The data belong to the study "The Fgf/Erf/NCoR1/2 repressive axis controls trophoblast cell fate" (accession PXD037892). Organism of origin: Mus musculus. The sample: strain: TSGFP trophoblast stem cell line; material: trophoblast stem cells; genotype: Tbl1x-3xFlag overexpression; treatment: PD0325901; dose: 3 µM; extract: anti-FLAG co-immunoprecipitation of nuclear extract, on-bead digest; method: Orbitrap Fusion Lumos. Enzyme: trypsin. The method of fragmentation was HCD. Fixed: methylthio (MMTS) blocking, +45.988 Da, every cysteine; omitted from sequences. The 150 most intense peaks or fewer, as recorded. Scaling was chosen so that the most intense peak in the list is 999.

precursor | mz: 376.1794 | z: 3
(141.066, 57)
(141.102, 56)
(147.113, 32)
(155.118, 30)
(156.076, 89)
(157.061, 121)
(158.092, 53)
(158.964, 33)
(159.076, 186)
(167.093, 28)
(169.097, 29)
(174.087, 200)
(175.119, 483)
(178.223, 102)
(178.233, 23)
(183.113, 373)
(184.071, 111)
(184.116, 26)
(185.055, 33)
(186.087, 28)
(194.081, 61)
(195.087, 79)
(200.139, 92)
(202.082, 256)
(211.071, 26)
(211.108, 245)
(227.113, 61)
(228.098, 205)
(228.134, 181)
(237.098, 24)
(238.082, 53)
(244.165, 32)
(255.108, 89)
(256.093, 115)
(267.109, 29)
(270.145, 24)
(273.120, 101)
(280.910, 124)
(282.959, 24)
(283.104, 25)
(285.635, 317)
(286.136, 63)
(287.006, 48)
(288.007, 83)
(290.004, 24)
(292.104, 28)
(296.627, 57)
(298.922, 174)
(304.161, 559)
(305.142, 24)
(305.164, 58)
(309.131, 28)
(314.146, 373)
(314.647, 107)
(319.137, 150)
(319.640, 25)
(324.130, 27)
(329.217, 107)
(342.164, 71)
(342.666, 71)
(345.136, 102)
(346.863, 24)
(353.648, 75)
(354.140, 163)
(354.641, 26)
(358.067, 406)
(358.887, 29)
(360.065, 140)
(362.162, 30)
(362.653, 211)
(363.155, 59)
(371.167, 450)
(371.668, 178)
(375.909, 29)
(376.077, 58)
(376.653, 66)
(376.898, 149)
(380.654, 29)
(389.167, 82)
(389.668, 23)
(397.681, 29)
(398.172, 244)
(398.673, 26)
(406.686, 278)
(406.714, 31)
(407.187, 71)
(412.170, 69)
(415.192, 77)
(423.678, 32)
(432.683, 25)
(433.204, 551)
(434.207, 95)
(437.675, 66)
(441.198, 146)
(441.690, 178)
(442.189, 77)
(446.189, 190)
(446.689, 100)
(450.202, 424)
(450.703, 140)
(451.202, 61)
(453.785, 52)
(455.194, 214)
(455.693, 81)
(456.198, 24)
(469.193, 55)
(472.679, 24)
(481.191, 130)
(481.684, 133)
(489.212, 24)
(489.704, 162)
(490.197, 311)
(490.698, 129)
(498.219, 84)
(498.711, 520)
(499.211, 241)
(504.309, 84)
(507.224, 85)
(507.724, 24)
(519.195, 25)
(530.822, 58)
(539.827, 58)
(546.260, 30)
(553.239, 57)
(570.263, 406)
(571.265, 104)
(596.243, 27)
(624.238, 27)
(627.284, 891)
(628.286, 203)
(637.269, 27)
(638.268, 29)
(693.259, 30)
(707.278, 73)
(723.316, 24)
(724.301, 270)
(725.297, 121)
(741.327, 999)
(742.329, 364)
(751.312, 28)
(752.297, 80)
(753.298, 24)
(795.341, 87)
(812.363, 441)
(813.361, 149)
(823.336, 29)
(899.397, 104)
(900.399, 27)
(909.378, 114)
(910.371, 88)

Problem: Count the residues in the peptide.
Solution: A total of 10 residues.

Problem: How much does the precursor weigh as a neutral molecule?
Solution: 1125.516 Da; that is (m/z − 1.00728) times 3.

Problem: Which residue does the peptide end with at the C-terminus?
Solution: Residue: arginine (R).

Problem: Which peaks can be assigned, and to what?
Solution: y1 +R = 175.119 | y2 +E = 304.161 | y3 +E = 433.204 | y4 +H = 570.263 | y4^2 = 285.635 | y5 +G = 627.284 | y5^2 = 314.146 | y6 +N = 741.327 | y6^2 = 371.167 | y7 +A = 812.363 | y7^2 = 406.686 | y8 +S = 899.397 | y8^2 = 450.202 | y9^2 +N = 507.224 | b2 +LN = 228.134 | y1-NH3 = 158.092 | y3-H2O = 415.192 | y4-NH3 = 553.239 | y5-H2O^2 = 305.142 | y6-H2O = 723.316 | y6-NH3 = 724.301 | y6-H2O^2 = 362.162 | y6-NH3^2 = 362.653 | y7-NH3 = 795.341 | y7-H2O^2 = 397.681 | y7-NH3^2 = 398.172 | y8-H2O^2 = 441.198 | y8-NH3^2 = 441.690 | y9-H2O^2 = 498.219 | y9-NH3^2 = 498.711 | b2-NH3 = 211.108 | a2 = 200.139 | int(SA-H2O) = 141.066 | int(SA) = 159.076 | int(GH-CO) = 167.093 | int(NS-CO) = 174.087 | int(NS-H2O) = 184.071 | int(AN) = 186.087 | int(GH) = 195.087 | int(NS) = 202.082 | int(NSA-H2O) = 255.108 | int(HE) = 267.109 | int(NSA) = 273.120 | int(NGH) = 309.131 | int(GHE) = 324.130 | y4^2+i = 286.136 | y2+i = 305.164 | y5^2+i = 314.647 | y6-NH3^2+i = 363.155 | y6^2+i = 371.668 | y7-NH3^2+i = 398.673 | y7^2+i = 407.187 | y3+i = 434.207 | y8-NH3^2+i = 442.189 | y8^2+i = 450.703 | y8^2+2i = 451.202 | y9-NH3^2+i = 499.211 | y9^2+i = 507.724 | y4+i = 571.265 | y5+i = 628.286 | y6+i = 742.329 | y7+i = 813.361 | y8+i = 900.399

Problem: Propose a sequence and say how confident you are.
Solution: LNSANGHEER
Posterior probability: 99%
Could also be: none

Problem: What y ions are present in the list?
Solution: y1, y2, y3, y4, y5, y6, y7, y8 and y9.

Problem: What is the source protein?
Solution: RNA-binding protein 39 (Rbm39, Q8VH51), residues 22 to 31.

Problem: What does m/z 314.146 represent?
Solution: m/z 314.146: y5^2, the last 5 residues (GHEER), charge 2+.

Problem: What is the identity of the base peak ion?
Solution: m/z 741.327 = y6; the last 6 residues (NGHEER), charge 1+.